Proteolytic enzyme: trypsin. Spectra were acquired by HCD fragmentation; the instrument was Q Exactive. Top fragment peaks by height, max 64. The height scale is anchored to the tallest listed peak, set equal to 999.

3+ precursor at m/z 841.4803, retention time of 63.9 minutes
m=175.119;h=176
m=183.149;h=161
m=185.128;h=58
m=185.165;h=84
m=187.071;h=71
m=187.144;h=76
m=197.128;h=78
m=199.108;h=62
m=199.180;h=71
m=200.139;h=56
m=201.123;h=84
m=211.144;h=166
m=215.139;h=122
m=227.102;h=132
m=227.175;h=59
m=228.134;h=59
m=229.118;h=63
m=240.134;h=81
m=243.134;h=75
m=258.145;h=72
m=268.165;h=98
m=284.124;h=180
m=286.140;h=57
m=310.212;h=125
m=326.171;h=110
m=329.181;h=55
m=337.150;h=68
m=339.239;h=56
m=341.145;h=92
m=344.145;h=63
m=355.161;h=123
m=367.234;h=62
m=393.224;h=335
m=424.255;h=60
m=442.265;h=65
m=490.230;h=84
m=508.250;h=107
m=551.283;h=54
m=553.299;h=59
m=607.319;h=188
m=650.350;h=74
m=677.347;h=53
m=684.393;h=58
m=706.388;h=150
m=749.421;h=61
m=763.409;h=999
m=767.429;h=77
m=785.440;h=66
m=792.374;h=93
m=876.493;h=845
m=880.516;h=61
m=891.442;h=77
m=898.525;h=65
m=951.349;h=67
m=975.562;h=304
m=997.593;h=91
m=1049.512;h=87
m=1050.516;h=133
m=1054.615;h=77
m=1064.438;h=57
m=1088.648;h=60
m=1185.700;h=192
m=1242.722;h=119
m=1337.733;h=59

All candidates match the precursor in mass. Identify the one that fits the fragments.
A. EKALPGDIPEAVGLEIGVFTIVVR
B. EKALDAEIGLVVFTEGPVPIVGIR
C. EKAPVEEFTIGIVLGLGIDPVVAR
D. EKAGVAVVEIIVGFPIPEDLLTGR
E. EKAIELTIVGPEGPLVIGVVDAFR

E, peptide EKAIELTIVGPEGPLVIGVVDAFR. Matching b and y ions: 4 for A, 4 for B, 3 for C, 3 for D and 21 for E.

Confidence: very high
Identified fragments:
m/z 175.119: y1
m/z 183.149: int. PL-CO
m/z 185.128: int. AI
m/z 187.071: int. EG
m/z 187.144: int. LT-CO
m/z 197.128: int. LT-H2O
m/z 199.108: int. PE-CO
m/z 200.139: int. KA
m/z 211.144: int. PL
m/z 215.139: int. LT
m/z 227.102: int. PE
m/z 240.134: b2-H2O
m/z 243.134: int. IE
m/z 258.145: b2
m/z 268.165: int. GPL
m/z 284.124: int. GPE
m/z 286.140: int. VDA
m/z 310.212: int. PLV
m/z 329.181: b3
m/z 341.145: int. GPEG
m/z 367.234: int. IVGP
m/z 393.224: y3
m/z 424.255: b4-H2O
m/z 442.265: b4
m/z 508.250: y4
m/z 553.299: b5-H2O
m/z 607.319: y5
m/z 684.393: b6
m/z 706.388: y6
m/z 763.409: y7
m/z 767.429: b7-H2O
m/z 785.440: b7
m/z 876.493: y8
m/z 880.516: b17^2
m/z 898.525: b8
m/z 975.562: y9
m/z 997.593: b9
m/z 1054.615: b10
m/z 1088.648: y10
m/z 1185.700: y11
m/z 1242.722: y12
m/z 1337.733: b13